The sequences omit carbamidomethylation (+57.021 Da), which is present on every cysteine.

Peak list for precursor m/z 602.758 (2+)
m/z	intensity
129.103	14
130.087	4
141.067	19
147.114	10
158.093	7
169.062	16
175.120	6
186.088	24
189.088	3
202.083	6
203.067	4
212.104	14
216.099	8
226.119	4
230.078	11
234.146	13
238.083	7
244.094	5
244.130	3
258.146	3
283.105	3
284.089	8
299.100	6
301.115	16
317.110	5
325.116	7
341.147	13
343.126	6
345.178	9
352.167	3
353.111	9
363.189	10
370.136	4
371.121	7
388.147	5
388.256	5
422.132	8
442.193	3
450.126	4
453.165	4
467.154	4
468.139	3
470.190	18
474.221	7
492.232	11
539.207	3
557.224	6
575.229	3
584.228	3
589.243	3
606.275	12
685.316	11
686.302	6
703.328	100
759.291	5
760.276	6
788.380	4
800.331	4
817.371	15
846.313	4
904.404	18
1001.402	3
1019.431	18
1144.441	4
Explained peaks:
- y1 +K, 147.114
- y2 +S, 234.146
- y3 +E, 363.189
- y4 +E, 492.232
- y5 +N, 606.275
- y6 +P, 703.328
- y6^2, 352.167
- y7 +N, 817.371
- y8 +S, 904.404
- y9 +D, 1019.431
- b2 +AN, 186.088
- b3 +D, 301.115
- b4 +S, 388.147
- y1-18, 129.103
- y1-17, 130.087
- y3-18, 345.178
- y4-18, 474.221
- y5-17, 589.243
- y6-18, 685.316
- y6-17, 686.302
- b2-17, 169.062
- b3-18, 283.105
- b3-17, 284.089
- b4-18, 370.136
- b4-17, 371.121
- a2, 158.093
- SN internal, 202.083
- DS internal, 203.067
- NP internal, 212.104
- NE-28 internal, 216.099
- ND internal, 230.078
- NE internal, 244.094
- NDS-18 internal, 299.100
- NDS internal, 317.110
- PNE internal, 341.147
- PNEE internal, 470.190
- PNEES internal, 557.224
Leading candidate: ANDSNPNEESK, 0.99
PTMs: none; Elemental formula: C46H73N15O23; Calculated monoisotopic mass: 1203.5004 Da; Explained intensity: 77%; Protein: Lymphatic vessel endothelial hyaluronic acid receptor 1 (LYVE1, Q9Y5Y7); Taxon: Homo sapiens; Neutral mass: 1203.501 Da; Stretches of unproven order: A1-N2

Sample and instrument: Biological source: Homo sapiens. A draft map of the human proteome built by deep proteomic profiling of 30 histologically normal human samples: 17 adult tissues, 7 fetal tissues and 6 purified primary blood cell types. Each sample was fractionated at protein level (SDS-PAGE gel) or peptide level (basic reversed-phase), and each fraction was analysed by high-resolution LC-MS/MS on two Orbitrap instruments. Digested with trypsin. The method of fragmentation was HCD.